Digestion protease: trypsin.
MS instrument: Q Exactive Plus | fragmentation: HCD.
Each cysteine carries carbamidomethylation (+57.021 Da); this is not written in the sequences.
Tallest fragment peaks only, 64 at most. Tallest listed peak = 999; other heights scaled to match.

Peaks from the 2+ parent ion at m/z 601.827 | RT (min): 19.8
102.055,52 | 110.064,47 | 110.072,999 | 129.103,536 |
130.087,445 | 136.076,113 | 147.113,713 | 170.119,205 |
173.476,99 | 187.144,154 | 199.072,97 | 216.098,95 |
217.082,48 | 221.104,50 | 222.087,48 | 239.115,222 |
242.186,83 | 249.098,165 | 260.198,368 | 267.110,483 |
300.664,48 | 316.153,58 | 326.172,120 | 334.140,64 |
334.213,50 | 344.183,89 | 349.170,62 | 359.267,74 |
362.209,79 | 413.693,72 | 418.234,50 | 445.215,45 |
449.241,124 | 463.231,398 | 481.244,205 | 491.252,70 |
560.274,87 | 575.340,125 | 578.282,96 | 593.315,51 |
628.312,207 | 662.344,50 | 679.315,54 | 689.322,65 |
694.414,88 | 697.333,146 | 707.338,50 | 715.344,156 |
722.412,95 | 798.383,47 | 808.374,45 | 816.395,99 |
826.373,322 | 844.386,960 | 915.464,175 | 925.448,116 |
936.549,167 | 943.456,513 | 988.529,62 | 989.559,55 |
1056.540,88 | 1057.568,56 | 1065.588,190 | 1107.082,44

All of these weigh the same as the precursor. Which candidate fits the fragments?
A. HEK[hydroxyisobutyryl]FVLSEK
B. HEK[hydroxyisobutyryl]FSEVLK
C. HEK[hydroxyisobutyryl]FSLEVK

Answer: B
Matched b and y ions per candidate: 9 for A, 14 for B and 10 for C.

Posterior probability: 90%
Assignments: 110.072 (immonium H), 844.386 (b6+), 147.113 (y1+), 129.103 (y1-H2O+), 943.456 (b7+), 267.110 (b2+), 130.087 (y1-NH3+), 463.231 (b3-H2O+), 260.198 (y2+), 826.373 (b6-H2O+), 239.115 (a2+), 628.312 (b4+), 481.244 (b3+), 1065.588 (y8+), 915.464 (a7+), 936.549 (y7+), 249.098 (b2-H2O+), 715.344 (b5+), 697.333 (b5-H2O+), 575.340 (y5+), 449.241 (int(K[hydroxyisobutyryl]FS)), 326.172 (int(EK[hydroxyisobutyryl]-H2O)), 925.448 (b7-H2O+), 816.395 (a6+), 199.072 (int(SE-H2O)), 578.282 (int(EK[hydroxyisobutyryl]FS)), 722.412 (y6+), 344.183 (int(EK[hydroxyisobutyryl])), 1056.540 (b8+), 242.186 (y2-H2O+), 362.209 (int(K[hydroxyisobutyryl]F)), 359.267 (y3+), 413.693 (b6-H2O++), 491.252 (int(EK[hydroxyisobutyryl]F)), 349.170 (b5-H2O++), 316.153 (int(SEV)), 102.055 (immonium E), 593.315 (prec-NH3++), 334.213 (int(K[hydroxyisobutyryl]F-CO)), 217.082 (int(SE))